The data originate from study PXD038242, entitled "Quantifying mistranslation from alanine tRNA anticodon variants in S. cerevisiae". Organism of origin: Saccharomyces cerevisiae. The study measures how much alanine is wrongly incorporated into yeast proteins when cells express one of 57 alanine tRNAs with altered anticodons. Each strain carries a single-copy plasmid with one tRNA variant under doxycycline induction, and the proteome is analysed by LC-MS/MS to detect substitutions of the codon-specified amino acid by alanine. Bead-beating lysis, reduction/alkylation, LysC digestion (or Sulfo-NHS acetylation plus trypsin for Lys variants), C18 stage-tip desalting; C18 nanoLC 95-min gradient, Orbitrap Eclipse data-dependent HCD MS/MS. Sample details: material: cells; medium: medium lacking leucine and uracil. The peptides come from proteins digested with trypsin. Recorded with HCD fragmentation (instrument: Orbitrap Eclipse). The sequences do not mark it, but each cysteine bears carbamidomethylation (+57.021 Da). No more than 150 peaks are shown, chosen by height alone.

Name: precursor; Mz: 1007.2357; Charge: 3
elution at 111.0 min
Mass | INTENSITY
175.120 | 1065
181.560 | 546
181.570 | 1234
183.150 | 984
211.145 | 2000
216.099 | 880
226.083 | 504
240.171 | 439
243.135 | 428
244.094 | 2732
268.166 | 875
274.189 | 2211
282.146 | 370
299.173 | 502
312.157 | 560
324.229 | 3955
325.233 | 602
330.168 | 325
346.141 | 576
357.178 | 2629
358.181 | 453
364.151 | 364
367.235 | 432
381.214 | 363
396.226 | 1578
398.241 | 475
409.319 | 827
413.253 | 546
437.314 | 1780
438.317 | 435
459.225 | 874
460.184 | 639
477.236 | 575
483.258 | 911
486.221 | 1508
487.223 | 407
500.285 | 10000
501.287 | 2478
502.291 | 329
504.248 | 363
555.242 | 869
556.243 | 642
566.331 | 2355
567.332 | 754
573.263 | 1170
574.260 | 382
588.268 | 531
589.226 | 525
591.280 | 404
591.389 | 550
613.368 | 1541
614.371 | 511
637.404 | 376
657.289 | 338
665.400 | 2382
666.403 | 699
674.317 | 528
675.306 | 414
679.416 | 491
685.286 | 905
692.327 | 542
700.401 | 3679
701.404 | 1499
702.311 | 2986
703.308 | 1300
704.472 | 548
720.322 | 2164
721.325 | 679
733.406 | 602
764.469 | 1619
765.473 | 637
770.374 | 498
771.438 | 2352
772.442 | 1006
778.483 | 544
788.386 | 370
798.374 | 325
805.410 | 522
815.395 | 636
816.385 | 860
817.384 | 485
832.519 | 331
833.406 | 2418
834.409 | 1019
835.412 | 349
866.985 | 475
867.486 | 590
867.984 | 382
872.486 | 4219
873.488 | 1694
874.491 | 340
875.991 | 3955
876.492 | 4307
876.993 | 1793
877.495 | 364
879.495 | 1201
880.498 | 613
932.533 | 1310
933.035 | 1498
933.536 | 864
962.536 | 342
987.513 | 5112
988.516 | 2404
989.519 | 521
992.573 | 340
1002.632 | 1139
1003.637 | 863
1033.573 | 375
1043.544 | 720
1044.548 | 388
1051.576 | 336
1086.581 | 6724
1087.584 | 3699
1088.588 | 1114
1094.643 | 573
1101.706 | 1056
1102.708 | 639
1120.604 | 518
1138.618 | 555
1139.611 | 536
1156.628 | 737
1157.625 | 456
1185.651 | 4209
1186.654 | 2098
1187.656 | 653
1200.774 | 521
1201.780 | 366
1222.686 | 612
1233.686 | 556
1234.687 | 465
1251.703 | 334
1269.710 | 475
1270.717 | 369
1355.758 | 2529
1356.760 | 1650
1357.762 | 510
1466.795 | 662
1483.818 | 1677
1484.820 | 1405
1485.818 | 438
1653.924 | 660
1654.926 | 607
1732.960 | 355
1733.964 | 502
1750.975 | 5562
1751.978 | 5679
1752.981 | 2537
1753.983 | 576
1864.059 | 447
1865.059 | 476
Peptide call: NEIESFIPLLLPGIQK[Acetyl]VVDTASLPEVR, probability 99%
Modifications: acetylation on K16
Theoretical neutral mass: 3018.6641 Da
Explained intensity: 85%
Bond coverage: 21 of 26
Protein's organism: Saccharomyces cerevisiae
Measured neutral mass: 3018.685 Da
Peak assignments: 175.120 y1; 183.150 int IP-CO; 211.145 int IP; 216.099 a2; 226.083 b2-H2O; 243.135 int EI; 244.094 b2; 268.166 int LPG; 274.189 y2; 299.173 int QK[Acetyl]; 312.157 int IES-H2O; 324.229 int IPL; 325.233 int IPL iso1; 330.168 int IES; 346.141 int ESF-H2O; 357.178 b3; 358.181 b3 iso1; 364.151 int ESF; 396.226 int PGIQ; 398.241 int QK[Acetyl]V; 437.314 int IPLL; 438.317 int IPLL iso1; 477.236 int IESF; 483.258 y4-NH3; 486.221 b4; 487.223 b4 iso1; 500.285 y4; 501.287 y4 iso1; 502.291 y4 iso2; 555.242 b5-H2O; 556.243 b5-H2O iso1; 566.331 int PGIQK[Acetyl]; 567.332 int PGIQK[Acetyl] iso1; 591.389 int PLLLPG; 613.368 y5; 614.371 y5 iso1; 665.400 int PGIQK[Acetyl]V; 666.403 int PGIQK[Acetyl]V iso1; 692.327 a6; 700.401 y6; 701.404 y6 iso1; 702.311 b6-H2O; 703.308 b6-H2O iso1; 720.322 b6; 721.325 b6 iso1; 733.406 y13-H2O++; 771.438 y7; 772.442 y7 iso1; 805.410 a7; 815.395 b7-H2O; 816.385 b7-NH3; 817.384 b7-NH3 iso1; 833.406 b7; 834.409 b7 iso1; 835.412 b7 iso2; 866.985 y16-H2O++; 867.486 y16-NH3++; 867.984 y16-NH3++ iso1; 872.486 y8; 873.488 y8 iso1; 874.491 y8 iso2; 875.991 y16++; 876.492 y16++ iso1; 876.993 y16++ iso2; 877.495 y16++ iso3; 932.533 y17++; 933.035 y17++ iso1; 933.536 y17++ iso2; 987.513 y9; 988.516 y9 iso1; 989.519 y9 iso2; 1043.544 b9; 1044.548 b9 iso1; 1086.581 y10; 1087.584 y10 iso1; 1088.588 y10 iso2; 1138.618 b10-H2O; 1139.611 b10-H2O iso1; 1156.628 b10; 1157.625 b10 iso1; 1185.651 y11; 1186.654 y11 iso1; 1187.656 y11 iso2; 1251.703 b11-H2O; 1269.710 b11; 1270.717 b11 iso1; 1355.758 y12; 1356.760 y12 iso1; 1357.762 y12 iso2; 1466.795 y13-NH3; 1483.818 y13; 1484.820 y13 iso1; 1485.818 y13 iso2; 1653.924 y15; 1654.926 y15 iso1; 1732.960 y16-H2O; 1733.964 y16-H2O iso1; 1750.975 y16; 1751.978 y16 iso1; 1752.981 y16 iso2; 1753.983 y16 iso3; 1864.059 y17; 1865.059 y17 iso1